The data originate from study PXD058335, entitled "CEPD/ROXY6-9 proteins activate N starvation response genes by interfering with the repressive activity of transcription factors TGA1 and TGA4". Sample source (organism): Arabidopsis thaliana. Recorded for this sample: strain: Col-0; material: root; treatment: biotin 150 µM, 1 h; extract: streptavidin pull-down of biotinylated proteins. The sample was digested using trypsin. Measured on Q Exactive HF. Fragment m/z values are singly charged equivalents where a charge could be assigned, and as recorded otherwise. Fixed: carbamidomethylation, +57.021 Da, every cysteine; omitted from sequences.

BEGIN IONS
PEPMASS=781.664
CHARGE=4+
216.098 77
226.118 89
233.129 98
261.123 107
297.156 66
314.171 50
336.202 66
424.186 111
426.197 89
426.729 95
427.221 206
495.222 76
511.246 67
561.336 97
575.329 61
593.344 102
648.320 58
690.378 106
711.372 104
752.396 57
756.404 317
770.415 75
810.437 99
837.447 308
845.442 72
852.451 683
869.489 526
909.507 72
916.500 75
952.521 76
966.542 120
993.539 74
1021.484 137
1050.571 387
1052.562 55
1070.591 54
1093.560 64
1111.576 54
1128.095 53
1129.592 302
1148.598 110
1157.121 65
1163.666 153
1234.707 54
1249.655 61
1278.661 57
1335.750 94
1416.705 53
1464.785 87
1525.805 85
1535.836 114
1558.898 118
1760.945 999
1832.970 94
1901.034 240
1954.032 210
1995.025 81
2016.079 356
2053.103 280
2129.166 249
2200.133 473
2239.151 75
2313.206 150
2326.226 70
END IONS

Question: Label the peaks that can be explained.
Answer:
852.451: y7
426.729: y7(2+)
1050.571: y9
1163.666: y10
1234.707: y11
1335.750: y12
1464.785: y13
1535.836: y14
1760.945: y16
916.500: y17(2+)
1995.025: y18
1128.095: y20(2+)
752.396: y20(3+)
336.202: b3
593.344: b6
756.404: b7
869.489: b8
966.542: b9
1129.592: b10
575.329: b6-H2O
1111.576: b10-H2O
226.118: internal PQ
233.129: internal PY-CO
261.123: internal PY
297.156: internal APQ
424.186: internal PYY
426.197: internal PQAE
495.222: internal PYYA

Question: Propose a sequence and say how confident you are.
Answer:
1. VHVVSAYLPYYAPQAETALVVPHLCVAR	0.99

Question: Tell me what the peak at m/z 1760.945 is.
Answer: What appears at m/z 1760.945 is y16, namely the last 16 residues (PQAETALVVPHLCVAR), charge 1+.

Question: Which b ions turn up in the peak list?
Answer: b3, b6, b7, b8, b9 and b10.